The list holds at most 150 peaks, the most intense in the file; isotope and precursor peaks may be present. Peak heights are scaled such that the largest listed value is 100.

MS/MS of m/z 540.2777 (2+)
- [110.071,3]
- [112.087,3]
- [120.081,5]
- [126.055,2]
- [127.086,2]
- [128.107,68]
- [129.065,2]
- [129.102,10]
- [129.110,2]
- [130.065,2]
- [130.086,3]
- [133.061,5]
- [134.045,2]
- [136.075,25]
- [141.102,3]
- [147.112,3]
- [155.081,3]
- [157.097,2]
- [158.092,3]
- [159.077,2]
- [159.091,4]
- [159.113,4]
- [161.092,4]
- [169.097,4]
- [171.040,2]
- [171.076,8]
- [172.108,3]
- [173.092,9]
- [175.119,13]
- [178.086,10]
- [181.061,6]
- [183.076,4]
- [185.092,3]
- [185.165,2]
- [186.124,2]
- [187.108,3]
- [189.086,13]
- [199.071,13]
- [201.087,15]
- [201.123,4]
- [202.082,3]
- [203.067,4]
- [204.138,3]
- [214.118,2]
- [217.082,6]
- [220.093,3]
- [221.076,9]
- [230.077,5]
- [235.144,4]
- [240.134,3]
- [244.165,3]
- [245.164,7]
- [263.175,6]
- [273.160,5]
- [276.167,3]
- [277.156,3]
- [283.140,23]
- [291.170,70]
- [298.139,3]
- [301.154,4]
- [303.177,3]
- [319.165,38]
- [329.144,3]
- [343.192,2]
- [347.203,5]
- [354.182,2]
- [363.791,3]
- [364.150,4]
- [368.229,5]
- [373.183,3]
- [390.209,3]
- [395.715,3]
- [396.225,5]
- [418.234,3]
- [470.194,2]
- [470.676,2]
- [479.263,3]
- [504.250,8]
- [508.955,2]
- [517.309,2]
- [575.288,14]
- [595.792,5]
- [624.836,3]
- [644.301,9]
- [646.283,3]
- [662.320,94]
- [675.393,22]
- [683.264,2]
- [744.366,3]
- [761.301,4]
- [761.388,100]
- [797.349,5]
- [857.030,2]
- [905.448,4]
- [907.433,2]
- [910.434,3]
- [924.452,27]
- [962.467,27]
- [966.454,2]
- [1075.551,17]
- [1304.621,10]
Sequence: (ac)-IYVSANSGAR
Confidence in the match: 0.75
Precursor neutral mass: 1078.541 Da
Fragment matches: 175.12 y1 +R, 303.18 y3 +GA, 390.21 y4 +S, 504.25 y5 +N, 575.29 y6 +A, 662.32 y7 +S, 761.39 y8 +V, 924.45 y9 +Y, 319.17 b2 +(ac)-IY, 418.23 b3 +V, 158.09 y1-NH3, 373.18 y4-NH3, 744.37 y8-NH3, 907.43 y9-NH3, 301.15 b2-H2O, 128.11 a1, 291.17 a2, 129.07 int(GA), 159.08 int(SA), 159.11 int(VS-CO), 169.10 int(VS-H2O), 187.11 int(VS), 202.08 int(NS), 112.09 imm R-NH3, 136.08 imm Y, 129.11 a1 iso1

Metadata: Derived from Homo sapiens. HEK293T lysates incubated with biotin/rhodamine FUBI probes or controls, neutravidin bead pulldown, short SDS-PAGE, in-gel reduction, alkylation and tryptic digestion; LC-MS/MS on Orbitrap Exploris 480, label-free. Sample conditions: strain: HEK293T; material: cell lysate pulldown; extract: neutravidin affinity pulldown. The protease used was trypsin. These spectra were measured on Orbitrap Exploris 480. Where isotope peaks gave a fragment's charge, it was converted to its singly charged m/z.